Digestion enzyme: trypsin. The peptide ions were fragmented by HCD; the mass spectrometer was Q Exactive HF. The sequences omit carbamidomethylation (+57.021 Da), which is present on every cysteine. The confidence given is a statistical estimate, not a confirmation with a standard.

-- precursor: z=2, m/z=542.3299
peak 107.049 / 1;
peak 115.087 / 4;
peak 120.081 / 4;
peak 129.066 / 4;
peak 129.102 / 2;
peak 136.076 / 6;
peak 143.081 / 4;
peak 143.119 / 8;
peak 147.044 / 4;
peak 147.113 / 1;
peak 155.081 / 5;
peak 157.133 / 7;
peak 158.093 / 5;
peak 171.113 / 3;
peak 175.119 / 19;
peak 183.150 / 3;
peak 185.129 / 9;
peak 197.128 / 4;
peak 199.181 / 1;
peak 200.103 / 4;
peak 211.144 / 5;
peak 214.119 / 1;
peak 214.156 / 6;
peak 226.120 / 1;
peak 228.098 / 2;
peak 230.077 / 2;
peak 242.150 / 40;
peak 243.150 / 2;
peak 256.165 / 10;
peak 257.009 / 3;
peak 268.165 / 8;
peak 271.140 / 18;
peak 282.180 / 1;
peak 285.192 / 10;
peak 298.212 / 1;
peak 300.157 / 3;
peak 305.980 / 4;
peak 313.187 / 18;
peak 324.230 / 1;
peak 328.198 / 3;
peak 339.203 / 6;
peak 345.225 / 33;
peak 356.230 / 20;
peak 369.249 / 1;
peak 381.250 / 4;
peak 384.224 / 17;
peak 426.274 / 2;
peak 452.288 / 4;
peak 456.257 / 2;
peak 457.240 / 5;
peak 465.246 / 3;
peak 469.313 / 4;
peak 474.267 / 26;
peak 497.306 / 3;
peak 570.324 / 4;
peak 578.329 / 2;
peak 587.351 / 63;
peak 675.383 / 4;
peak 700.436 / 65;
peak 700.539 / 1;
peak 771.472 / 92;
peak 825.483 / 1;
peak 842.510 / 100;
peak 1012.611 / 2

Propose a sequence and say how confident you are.
AGIAAILEGLR
Probability correct: 99%

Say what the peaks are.
| m/z | ion |
|---|---|
| 175.119 | y1 |
| 345.225 | y3 |
| 474.267 | y4 |
| 587.351 | y5 |
| 700.436 | y6 |
| 771.472 | y7 |
| 842.510 | y8 |
| 1012.611 | y10 |
| 129.066 | b2 |
| 242.150 | b3 |
| 313.187 | b4 |
| 384.224 | b5 |
| 497.306 | b6 |
| 158.093 | y1-NH3 |
| 328.198 | y3-NH3 |
| 456.257 | y4-H2O |
| 457.240 | y4-NH3 |
| 570.324 | y5-NH3 |
| 825.483 | y8-NH3 |
| 214.156 | a3 |
| 285.192 | a4 |
| 356.230 | a5 |
| 469.313 | a6 |
| 115.087 | internal AA-CO |
| 143.081 | internal AA |
| 143.119 | internal GI-CO |
| 157.133 | internal IA-CO |
| 171.113 | internal GI |
| 185.129 | internal IA |
| 256.165 | internal IAA |
| 298.212 | internal AIL |
| 300.157 | internal LEG |
| 369.249 | internal IAAI |

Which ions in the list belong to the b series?
b2, b3, b4, b5 and b6.